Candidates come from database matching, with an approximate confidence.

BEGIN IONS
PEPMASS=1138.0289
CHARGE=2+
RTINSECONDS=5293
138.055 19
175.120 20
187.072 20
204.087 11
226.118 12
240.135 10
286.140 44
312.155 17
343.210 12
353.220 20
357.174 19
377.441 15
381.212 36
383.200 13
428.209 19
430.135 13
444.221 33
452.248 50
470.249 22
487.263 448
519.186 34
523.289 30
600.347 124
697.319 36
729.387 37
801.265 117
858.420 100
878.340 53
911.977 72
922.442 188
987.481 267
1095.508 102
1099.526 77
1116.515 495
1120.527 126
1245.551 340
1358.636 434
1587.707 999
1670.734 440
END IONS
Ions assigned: {"175.120": "y1 +R", "487.263": "y4 +PQS", "600.347": "y5 +L", "729.387": "y6 +E", "858.420": "y7 +E", "987.481": "y8 +E", "1116.515": "y9 +E", "1245.551": "y10 +E", "1358.636": "y11 +L", "1587.707": "y14 +GGD", "187.072": "b2 +EG", "286.140": "b3 +V", "381.212": "b4-H2O", "452.248": "b5-H2O", "523.289": "b6-H2O", "226.118": "internal-PQ"}
Rank 1: EGVIAAM(ox)GGDLEEEEELPQSR 99%
Chemical formula: C93H151N25O39S | Cleavages seen: 12 of 20 | Protein: Hsp70-Hsp90 organising protein (BN1205_055940, V4Z8C9) | Species: Toxoplasma gondii

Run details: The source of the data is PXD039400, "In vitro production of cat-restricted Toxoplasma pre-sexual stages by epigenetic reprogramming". The study covers Homo sapiens and Toxoplasma gondii RH. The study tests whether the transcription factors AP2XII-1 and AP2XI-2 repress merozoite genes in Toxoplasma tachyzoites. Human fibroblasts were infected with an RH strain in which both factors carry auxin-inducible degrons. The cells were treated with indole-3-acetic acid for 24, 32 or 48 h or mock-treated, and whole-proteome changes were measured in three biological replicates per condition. The sample: strain: RH AP2XII-1 mAID / AP2XI-2 mAID; material: infected human foreskin fibroblast cells; genotype: AP2XII-1 and AP2XI-2 conditional double knockdown (auxin-inducible degron); treatment: indole-3-acetic acid (AP2 depletion); time: 48 h; medium: DMEM with 10% fetal bovine serum. Enzymatic digestion was performed using trypsin. Source instrument: Q Exactive HF.